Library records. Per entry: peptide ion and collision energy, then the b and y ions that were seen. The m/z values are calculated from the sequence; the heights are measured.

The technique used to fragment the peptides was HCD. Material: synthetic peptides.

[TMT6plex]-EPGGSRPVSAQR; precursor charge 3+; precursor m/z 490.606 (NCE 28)
[175.119, 380] <y1+>
[303.178, 20] <y2+>
[329.188, 200] <y6++>
[359.213, 519] <b1+>
[374.215, 30] <y3+>
[407.224, 949] <b6++>
[461.247, 160] <y4+>
[479.265, 70] <y9++>
[505.285, 110] <b8++>
[513.287, 60] <b3+>
[548.801, 120] <b9++>
[556.302, 929] <y11++>
[560.315, 50] <y5+>
[570.308, 170] <b4+>
[584.320, 320] <b10++>
[648.349, 539] <b11++>
[657.368, 999] <y6+>

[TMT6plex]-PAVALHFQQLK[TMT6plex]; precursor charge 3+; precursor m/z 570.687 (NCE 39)
[373.242, 20] <y4++>
[376.276, 859] <y1+>
[398.260, 90] <b2+>
[409.758, 500] <b6++>
[483.292, 130] <b7++>
[489.360, 380] <y2+>
[497.328, 240] <b3+>
[515.306, 100] <y6++>
[547.321, 140] <b8++>
[568.366, 779] <b4+>
[607.366, 20] <y8++>
[611.351, 60] <b9++>
[617.418, 330] <y3+>
[667.893, 10] <b10++>
[681.450, 999] <b5+>
[745.477, 270] <y4+>
[818.509, 90] <b6+>
[892.545, 210] <y5+>
[965.577, 10] <b7+>
[1029.604, 20] <y6+>

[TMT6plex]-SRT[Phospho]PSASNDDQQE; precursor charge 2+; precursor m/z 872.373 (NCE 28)
[276.119, 90] <y2+>
[404.178, 160] <y3+>
[473.303, 100] <b2+>
[519.205, 60] <y4+>
[555.761, 80] <b8++>
[613.274, 539] <b9++>
[654.317, 120] <b3+>
[670.788, 879] <b10++>
[734.817, 320] <b11++>
[798.846, 639] <b12++>
[835.306, 60] <y7+>
[838.402, 70] <b5+>
[906.344, 80] <y8+>
[909.439, 110] <b6+>
[1090.428, 999] <y10+>
[1225.541, 130] <b9+>
[1340.568, 150] <b10+>
[1468.627, 80] <b11+>

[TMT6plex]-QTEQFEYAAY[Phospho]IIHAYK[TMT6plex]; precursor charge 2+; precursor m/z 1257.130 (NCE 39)
[358.229, 769] <b1+>
[376.276, 729] <y1+>
[459.276, 330] <b2+>
[539.339, 929] <y2+>
[588.319, 659] <b3+>
[610.376, 999] <y3+>
[716.378, 709] <b4+>
[747.435, 979] <y4+>
[860.519, 390] <y5+>
[863.446, 380] <b5+>
[952.445, 30] <b13++>
[973.603, 130] <y6+>
[992.489, 629] <b6+>
[1155.552, 330] <b7+>
[1216.633, 40] <y7+>
[1226.589, 270] <b8+>
[1287.670, 40] <y8+>
[1297.626, 150] <b9+>
[1358.707, 40] <y9+>
[1521.770, 30] <y10+>
[1540.656, 30] <b10+>
[1653.740, 40] <b11+>

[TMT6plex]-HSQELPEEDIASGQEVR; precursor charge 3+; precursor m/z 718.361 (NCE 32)
[175.119, 100] <y1+>
[274.187, 100] <y2+>
[291.664, 120] <b3++>
[356.185, 579] <b4++>
[367.229, 100] <b1+>
[403.230, 30] <y3+>
[412.727, 250] <b5++>
[454.261, 70] <b2+>
[461.253, 30] <b6++>
[525.775, 40] <b7++>
[531.289, 30] <y4+>
[582.320, 90] <b3+>
[588.310, 200] <y5+>
[590.296, 30] <b8++>
[647.809, 300] <b9++>
[665.318, 140] <y12++>
[675.342, 470] <y6+>
[704.351, 20] <b10++>
[711.362, 669] <b4+>
[739.870, 10] <b11++>
[746.379, 769] <y7+>
[824.446, 999] <b5+>
[859.463, 230] <y8+>
[974.490, 230] <y9+>
[1050.542, 50] <b7+>
[1103.533, 210] <y10+>
[1179.584, 20] <b8+>
[1232.575, 100] <y11+>
[1294.611, 140] <b9+>
[1329.628, 360] <y12+>

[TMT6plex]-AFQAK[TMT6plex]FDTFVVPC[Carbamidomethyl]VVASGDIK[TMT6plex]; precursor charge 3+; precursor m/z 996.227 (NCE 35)
[301.207, 80] <b1+>
[376.276, 280] <y1+>
[448.276, 40] <b2+>
[489.360, 440] <y2+>
[502.818, 60] <b5++>
[576.334, 100] <b3+>
[604.387, 60] <y3+>
[633.866, 659] <b7++>
[637.852, 50] <y10++>
[647.371, 40] <b4+>
[661.408, 170] <y4+>
[684.390, 290] <b8++>
[736.921, 10] <y12++>
[748.440, 330] <y5+>
[757.924, 899] <b9++>
[807.458, 999] <b10++>
[819.477, 380] <y6+>
[856.992, 559] <b11++>
[905.519, 10] <b12++>
[918.546, 270] <y7+>
[985.534, 30] <b13++>
[1004.629, 50] <b5+>
[1017.614, 110] <y8+>
[1084.603, 20] <b15++>
[1151.698, 30] <b6+>
[1177.645, 80] <y9+>
[1266.725, 80] <b7+>
[1274.698, 749] <y10+>
[1367.772, 40] <b8+>
[1373.766, 80] <y11+>
[1472.834, 20] <y12+>
[1514.841, 80] <b9+>
[1613.909, 90] <b10+>
[1712.978, 90] <b11+>
[1835.977, 10] <y15+>

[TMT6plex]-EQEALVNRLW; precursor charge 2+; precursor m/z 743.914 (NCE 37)
[205.097, 151] <y1+>
[318.181, 61] <y2+>
[359.213, 333] <b1+>
[474.282, 61] <y3+>
[487.271, 212] <b2+>
[585.327, 605] <b8++>
[588.325, 242] <y4+>
[616.314, 424] <b3+>
[641.869, 151] <b9++>
[687.351, 757] <b4+>
[800.435, 999] <b5+>
[871.515, 424] <y7+>
[899.504, 484] <b6+>
[1000.557, 182] <y8+>
[1013.547, 212] <b7+>
[1128.616, 454] <y9+>

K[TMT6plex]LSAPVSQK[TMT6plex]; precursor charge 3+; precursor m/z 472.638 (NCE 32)
[252.671, 30] <y2++>
[296.187, 30] <y3++>
[315.213, 10] <b4++>
[363.739, 90] <b5++>
[376.276, 440] <y1+>
[394.247, 340] <y5++>
[429.766, 20] <y6++>
[471.349, 140] <b2+>
[504.334, 230] <y2+>
[558.381, 280] <b3+>
[591.366, 999] <y3+>
[629.418, 739] <b4+>
[690.435, 200] <y4+>
[787.488, 170] <y5+>
[825.540, 40] <b6+>